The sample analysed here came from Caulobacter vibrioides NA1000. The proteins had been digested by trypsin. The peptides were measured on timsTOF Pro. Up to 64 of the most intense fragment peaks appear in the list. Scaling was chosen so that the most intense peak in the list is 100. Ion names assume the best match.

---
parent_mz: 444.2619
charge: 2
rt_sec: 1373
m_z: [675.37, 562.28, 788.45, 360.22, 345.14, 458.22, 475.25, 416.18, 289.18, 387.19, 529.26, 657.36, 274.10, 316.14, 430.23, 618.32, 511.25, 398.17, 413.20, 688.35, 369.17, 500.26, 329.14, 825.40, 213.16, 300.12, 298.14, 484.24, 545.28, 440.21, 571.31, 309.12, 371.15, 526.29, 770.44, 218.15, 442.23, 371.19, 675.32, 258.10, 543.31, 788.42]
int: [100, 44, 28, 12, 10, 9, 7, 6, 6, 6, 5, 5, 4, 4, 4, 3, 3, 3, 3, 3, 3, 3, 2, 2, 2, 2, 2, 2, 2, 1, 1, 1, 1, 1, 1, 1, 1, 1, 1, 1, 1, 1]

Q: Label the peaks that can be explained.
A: 675.37 -> y7, 562.28 -> y6, 788.45 -> y8, 360.22 -> y4, 345.14 -> int(SDAA), 458.22 -> y5-NH3, 475.25 -> y5, 289.18 -> y3, 387.19 -> int(LSDA), 657.36 -> y7-H2O, 274.10 -> int(SDA), 213.16 -> b2, 770.44 -> y8-H2O, 218.15 -> y2

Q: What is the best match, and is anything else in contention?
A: VLLSDAAAK
Chance of being right: 0.99

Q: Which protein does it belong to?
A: Aconitate hydratase (acnA, A0A0H3CE29), residues 387 to 395.

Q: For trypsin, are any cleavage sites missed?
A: Zero missed sites.

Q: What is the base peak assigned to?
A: For m/z 675.37, the assignment is y7: the last 7 residues (LSDAAAK), charge 1+.